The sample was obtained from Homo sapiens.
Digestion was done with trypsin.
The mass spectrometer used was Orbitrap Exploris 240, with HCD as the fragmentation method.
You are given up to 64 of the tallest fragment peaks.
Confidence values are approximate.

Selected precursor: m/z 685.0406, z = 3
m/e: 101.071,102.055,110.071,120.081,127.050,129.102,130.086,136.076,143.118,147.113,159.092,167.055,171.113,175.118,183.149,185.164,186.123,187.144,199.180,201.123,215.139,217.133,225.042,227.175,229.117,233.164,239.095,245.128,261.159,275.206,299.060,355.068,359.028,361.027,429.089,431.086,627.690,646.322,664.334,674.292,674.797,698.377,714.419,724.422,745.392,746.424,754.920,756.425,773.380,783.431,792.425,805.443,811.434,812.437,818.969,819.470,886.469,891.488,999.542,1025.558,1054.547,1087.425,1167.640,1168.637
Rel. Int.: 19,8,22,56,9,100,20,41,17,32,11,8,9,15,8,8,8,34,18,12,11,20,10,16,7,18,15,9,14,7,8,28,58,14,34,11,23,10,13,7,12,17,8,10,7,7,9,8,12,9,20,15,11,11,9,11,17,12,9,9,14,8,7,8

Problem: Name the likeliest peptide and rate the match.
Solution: {"GDPFKDIILYVKEEMKK": "very strong"}

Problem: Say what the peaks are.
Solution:
147.11 y1 +K
275.21 y2 +K
664.33 y5 +EEM
792.43 y6 +K
891.49 y7 +V
1054.55 y8 +Y
1167.64 y9 +L
754.92 y12++ +DII
818.97 y13++ +K
627.69 y15+++ +PF
773.38 b7
886.47 b8 +I
999.54 b9 +L
129.10 y1-H2O
130.09 y1-NH3
646.32 y5-H2O
714.42 PFKDII internal
102.06 Imm-E
120.08 Imm-F
136.08 Imm-Y
819.47 y13++ isotope
1168.64 y9 isotope